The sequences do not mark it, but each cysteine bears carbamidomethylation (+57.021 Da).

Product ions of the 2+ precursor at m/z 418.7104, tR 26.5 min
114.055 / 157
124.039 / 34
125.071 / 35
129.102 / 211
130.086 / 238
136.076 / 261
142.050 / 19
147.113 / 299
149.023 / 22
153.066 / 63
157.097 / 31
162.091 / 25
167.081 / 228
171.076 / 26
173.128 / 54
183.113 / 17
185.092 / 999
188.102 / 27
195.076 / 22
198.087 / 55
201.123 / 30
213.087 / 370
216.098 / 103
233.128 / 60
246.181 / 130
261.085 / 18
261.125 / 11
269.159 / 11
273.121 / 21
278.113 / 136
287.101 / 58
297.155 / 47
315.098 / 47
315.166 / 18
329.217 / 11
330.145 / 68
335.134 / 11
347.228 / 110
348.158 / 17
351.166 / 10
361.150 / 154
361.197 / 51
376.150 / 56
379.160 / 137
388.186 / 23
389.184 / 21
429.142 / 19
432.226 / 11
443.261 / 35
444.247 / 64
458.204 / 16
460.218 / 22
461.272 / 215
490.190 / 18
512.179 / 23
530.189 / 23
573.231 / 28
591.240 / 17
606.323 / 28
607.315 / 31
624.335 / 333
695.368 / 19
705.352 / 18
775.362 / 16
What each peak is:
- 147.113: y1
- 246.181: y2
- 347.228: y3
- 461.272: y4
- 624.335: y5
- 695.368: y6
- 142.050: b1
- 213.087: b2
- 376.150: b3
- 490.190: b4
- 591.240: b5
- 129.102: y1-H2O
- 130.086: y1-NH3
- 329.217: y3-H2O
- 443.261: y4-H2O
- 444.247: y4-NH3
- 606.323: y5-H2O
- 195.076: b2-H2O
- 573.231: b5-H2O
- 114.055: a1
- 185.092: a2
- 348.158: a3
- 173.128: int. TV-CO
- 183.113: int. TV-H2O
- 188.102: int. NT-CO
- 198.087: int. NT-H2O
- 201.123: int. TV
- 216.098: int. NT
- 278.113: int. YN
- 297.155: int. NTV-H2O
- 315.166: int. NTV
- 361.150: int. YNT-H2O
- 379.160: int. YNT
- 136.076: imm Y
Proposed peptide: [Delta:H(2)C(2)]-DAYNTVK
ID confidence: 0.85
Next best: -
Mods: an acetaldehyde adduct on the N-terminus | Calculated mass: 835.4076 Da | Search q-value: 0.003 | Neutral mass: 835.406 Da | Stretches of unproven order: none

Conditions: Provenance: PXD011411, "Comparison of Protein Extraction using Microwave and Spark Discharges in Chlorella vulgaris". The analysed material came from Chlorella vulgaris. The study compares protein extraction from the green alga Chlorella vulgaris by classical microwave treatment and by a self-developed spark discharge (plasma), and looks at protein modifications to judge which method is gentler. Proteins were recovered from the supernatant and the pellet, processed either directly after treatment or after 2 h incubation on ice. Experimental condition: material: whole cells; treatment: spark discharge; extract: pellet; time: directly processed. Proteolysis: trypsin. Data were collected with HCD fragmentation on Q Exactive.